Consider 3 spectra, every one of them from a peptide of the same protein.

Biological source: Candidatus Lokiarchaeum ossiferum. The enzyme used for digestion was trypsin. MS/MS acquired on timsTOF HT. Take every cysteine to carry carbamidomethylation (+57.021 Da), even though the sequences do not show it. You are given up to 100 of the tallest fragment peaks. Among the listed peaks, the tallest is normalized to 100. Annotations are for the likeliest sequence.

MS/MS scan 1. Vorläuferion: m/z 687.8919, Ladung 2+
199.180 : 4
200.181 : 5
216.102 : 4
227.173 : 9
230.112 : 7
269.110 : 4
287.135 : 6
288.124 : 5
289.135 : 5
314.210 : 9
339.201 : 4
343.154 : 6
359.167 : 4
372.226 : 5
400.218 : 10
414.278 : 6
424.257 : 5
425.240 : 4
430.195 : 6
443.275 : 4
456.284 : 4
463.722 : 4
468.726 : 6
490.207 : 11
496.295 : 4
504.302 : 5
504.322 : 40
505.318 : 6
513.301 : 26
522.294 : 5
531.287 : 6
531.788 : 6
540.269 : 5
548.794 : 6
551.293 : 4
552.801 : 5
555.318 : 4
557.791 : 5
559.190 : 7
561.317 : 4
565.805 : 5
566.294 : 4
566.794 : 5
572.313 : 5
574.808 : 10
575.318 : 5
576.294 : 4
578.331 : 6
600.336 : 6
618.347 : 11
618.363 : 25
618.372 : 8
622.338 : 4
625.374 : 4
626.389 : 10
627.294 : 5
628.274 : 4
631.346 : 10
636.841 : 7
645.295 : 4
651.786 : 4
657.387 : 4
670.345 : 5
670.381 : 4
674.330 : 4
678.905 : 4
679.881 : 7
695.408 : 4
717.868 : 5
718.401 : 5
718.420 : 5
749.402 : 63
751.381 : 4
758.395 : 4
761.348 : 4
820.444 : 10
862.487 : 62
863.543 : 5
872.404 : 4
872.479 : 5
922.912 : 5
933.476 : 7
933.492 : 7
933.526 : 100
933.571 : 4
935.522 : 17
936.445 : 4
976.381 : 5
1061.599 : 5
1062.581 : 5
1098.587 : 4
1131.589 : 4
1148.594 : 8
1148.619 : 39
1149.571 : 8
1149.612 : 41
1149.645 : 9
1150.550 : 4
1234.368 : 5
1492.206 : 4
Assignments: 504.322 y4; 618.363 y5; 749.402 y6; 862.487 y7; 933.526 y8; 1061.599 y9; 531.287 y9++; 1148.619 y10; 574.808 y10++; 631.346 y11++; 227.173 b2; 314.210 b3; 513.301 b5; 626.389 b6; 1131.589 y10-NH3; 565.805 y10-H2O++; 566.294 y10-NH3++; 622.338 y11-H2O++; 424.257 b4-H2O; 425.240 b4-NH3; 1098.587 b10-NH3; 199.180 a2; 287.135 int SQA; 400.218 int LSQA; 531.788 y9++ iso1; 566.794 y10-NH3++ iso1; 1149.612 y10 iso1
Candidates, best first:
#1 LLSQAIMNPFIK	99%

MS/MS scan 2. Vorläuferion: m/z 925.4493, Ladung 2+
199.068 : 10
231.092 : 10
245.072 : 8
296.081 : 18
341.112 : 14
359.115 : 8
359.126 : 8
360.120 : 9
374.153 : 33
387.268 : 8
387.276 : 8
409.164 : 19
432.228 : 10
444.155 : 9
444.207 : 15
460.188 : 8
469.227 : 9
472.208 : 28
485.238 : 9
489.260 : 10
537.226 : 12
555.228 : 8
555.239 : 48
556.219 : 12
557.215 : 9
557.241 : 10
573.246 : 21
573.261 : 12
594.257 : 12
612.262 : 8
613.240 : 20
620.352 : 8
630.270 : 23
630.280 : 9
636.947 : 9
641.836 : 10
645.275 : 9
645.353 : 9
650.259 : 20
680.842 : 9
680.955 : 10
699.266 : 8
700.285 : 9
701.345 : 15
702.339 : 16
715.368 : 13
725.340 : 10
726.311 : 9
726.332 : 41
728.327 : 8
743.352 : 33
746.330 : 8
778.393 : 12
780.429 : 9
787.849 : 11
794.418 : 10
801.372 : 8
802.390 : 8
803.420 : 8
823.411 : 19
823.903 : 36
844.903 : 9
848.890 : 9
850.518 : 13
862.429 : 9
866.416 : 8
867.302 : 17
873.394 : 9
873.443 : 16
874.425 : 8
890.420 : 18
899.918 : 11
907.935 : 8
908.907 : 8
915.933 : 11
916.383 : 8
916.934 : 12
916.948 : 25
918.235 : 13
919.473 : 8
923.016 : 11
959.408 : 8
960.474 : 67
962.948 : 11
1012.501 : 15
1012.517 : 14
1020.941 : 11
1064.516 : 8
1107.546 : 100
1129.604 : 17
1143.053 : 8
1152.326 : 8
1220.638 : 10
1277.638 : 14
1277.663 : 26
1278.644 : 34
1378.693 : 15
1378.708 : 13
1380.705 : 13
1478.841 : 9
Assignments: 387.268 y3; 645.353 y5; 873.443 y7; 960.474 y8; 1107.546 y9; 1220.638 y10; 1277.638 y11; 1378.693 y12; 803.420 y14++; 245.072 b2; 359.115 b3; 472.208 b4; 573.246 b5; 630.270 b6; 743.352 b7; 890.420 b8; 680.842 y12-H2O++; 794.418 y14-H2O++; 341.112 b3-H2O; 555.239 b5-H2O; 556.219 b5-NH3; 612.262 b6-H2O; 613.240 b6-NH3; 725.340 b7-H2O; 726.332 b7-NH3; 873.394 b8-NH3; 444.207 a4; 862.429 a8; 916.934 prec-NH3++
Candidates, best first:
#1 EDNITGIFSNNEELVR	99%

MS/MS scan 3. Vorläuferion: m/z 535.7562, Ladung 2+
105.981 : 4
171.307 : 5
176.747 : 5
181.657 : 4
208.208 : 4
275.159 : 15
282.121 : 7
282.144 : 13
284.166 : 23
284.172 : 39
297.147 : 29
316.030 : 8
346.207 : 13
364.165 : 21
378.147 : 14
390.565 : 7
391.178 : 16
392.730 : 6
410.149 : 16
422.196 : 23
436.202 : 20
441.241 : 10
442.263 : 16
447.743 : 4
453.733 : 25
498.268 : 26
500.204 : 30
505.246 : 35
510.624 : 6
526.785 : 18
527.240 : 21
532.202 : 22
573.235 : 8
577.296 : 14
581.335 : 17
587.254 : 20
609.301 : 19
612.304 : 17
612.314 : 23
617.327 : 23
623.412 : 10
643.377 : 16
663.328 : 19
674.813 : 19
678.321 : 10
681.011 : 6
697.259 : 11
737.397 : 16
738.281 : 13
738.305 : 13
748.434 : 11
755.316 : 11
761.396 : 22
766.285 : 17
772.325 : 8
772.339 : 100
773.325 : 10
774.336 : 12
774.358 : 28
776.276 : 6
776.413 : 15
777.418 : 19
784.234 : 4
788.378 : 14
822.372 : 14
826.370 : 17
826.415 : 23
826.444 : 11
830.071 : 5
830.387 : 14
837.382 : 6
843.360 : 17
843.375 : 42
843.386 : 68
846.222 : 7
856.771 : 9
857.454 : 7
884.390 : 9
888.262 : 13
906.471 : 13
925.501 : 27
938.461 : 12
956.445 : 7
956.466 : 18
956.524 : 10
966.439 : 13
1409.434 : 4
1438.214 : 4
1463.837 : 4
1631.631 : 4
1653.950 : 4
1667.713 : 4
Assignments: 284.172 y2; 498.268 y4; 612.314 y5; 772.339 y6; 843.375 y7; 422.196 y7++; 956.466 y8; 573.235 b5; 755.316 y6-NH3; 938.461 y8-H2O; 282.144 b3-NH3; 527.240 prec-NH3++
Candidates, best first:
#1 NLACNVDHK	99%

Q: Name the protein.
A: Chromosome partition protein Smc (NEF87_002810, A0ABY6HSP0).

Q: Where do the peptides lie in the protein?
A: NLACNVDHK (360-368), EDNITGIFSNNEELVR (411-426), LLSQAIMNPFIK (427-438).

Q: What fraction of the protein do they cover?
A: 37 of 443 residues covered (8%).